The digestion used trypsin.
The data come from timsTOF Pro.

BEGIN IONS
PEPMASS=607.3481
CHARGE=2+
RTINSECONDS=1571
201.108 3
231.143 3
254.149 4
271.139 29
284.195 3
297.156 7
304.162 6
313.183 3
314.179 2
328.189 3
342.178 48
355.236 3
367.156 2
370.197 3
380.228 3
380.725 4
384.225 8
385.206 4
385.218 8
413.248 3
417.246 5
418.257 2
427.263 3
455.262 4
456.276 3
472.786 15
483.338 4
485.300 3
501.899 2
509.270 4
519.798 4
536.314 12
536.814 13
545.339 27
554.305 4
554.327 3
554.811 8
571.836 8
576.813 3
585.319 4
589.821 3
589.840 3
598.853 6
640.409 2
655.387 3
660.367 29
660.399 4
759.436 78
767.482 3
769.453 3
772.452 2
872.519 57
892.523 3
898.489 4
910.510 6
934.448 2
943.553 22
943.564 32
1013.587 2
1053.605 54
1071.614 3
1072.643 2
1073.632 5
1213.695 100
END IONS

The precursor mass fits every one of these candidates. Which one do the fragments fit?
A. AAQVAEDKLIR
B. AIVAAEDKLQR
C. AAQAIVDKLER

C fits best.

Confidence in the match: 99%
Annotated peaks:
* 271.139 = b3
* 284.195 = internal AIV
* 304.162 = y2
* 328.189 = internal IVD
* 342.178 = b4
* 380.228 = y6++
* 384.225 = internal AQAI
* 417.246 = y3
* 455.262 = b5
* 536.314 = y9++
* 536.814 = y9++ isotope
* 545.339 = y4
* 554.327 = b6
* 571.836 = y10++
* 660.367 = y5
* 759.436 = y6
* 872.519 = y7
* 892.523 = b9-H2O
* 943.553 = y8
* 1053.605 = y9-H2O
* 1071.614 = y9
* 1213.695 = precursor